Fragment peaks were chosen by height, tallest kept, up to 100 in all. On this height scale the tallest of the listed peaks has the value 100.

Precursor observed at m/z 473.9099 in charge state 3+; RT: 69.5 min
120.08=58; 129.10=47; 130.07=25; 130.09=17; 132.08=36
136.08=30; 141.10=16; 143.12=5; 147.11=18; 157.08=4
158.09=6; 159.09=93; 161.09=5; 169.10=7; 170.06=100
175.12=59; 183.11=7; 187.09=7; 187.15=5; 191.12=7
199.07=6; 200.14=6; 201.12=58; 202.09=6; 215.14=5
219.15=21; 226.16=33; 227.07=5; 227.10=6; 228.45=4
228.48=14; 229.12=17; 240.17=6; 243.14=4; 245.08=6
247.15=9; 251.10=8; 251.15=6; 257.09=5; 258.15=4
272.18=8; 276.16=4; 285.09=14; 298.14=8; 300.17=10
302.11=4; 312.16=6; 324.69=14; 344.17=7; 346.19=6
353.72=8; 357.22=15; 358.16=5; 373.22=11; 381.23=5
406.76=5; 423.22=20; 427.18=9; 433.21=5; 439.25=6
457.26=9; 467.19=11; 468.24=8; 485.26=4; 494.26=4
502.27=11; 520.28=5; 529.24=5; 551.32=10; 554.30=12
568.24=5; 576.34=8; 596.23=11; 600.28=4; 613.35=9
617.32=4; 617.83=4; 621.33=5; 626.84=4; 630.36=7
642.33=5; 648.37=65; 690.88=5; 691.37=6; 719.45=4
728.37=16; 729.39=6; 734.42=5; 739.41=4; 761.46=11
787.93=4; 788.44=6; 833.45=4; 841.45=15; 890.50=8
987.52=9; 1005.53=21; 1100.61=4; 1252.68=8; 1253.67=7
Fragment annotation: y1 at 147.11, y2 at 276.16, y3 at 423.22, y4 at 551.32, y5 at 648.37, y5(2+) at 324.69, y6 at 761.46, y6(2+) at 381.23, y7 at 890.50, y8 at 1005.53, y10(2+) at 617.32, b2 at 302.11, y1-18 at 129.10, y1-17 at 130.09, y2-18 at 258.15, y5-18 at 630.36, y8-18 at 987.52, y8-18(2+) at 494.26, LS[Formyl]E internal at 358.16, PKF internal at 373.22, PKFE internal at 502.27, imm. F at 120.08, imm. W at 159.09
Interpretation: WDLS[Formyl]ELPKFEK [90%]
Chemical formula: C67H98N14O20; Mass error: -0.2 ppm; Explained intensity: 35%; Cleavages seen: 10 of 10; From protein: Probable ATP-dependent RNA helicase DDX17 (DDX17, Q92841); Position in protein: 122-132; Taxon: Homo sapiens

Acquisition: Species sampled: Homo sapiens. Recorded for this sample: strain: HEK-293T; material: nuclear extract; extract: mNeonGreen-Trap immunoprecipitation. Proteins were proteolysed with trypsin. Acquisition: HCD on Orbitrap Exploris 480.